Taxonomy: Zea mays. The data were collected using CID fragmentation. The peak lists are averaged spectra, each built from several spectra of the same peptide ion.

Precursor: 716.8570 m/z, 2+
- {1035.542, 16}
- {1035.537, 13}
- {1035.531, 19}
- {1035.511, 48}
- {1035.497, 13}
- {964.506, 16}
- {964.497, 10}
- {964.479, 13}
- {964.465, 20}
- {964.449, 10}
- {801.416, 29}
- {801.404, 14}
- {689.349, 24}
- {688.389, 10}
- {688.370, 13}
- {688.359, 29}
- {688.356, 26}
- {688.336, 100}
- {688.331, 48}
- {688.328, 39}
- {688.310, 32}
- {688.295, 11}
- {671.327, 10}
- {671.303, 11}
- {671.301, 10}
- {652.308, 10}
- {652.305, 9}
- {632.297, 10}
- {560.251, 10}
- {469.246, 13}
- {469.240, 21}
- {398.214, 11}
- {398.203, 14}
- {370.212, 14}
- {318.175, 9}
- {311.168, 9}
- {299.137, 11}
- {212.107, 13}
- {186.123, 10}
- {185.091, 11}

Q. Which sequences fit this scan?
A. SPNVAYIPSGENGK
Posterior probability: 0.99

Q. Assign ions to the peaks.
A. 318.175 [y3] | 688.328 [y7] | 801.404 [y8] | 964.479 [y9] | 1035.511 [y10] | 185.091 [b2] | 299.137 [b3] | 398.203 [b4] | 469.240 [b5] | 632.297 [b6] | 186.123 [y2-H2O] | 671.301 [y7-NH3] | 370.212 [a4] | 311.168 [PNV internal]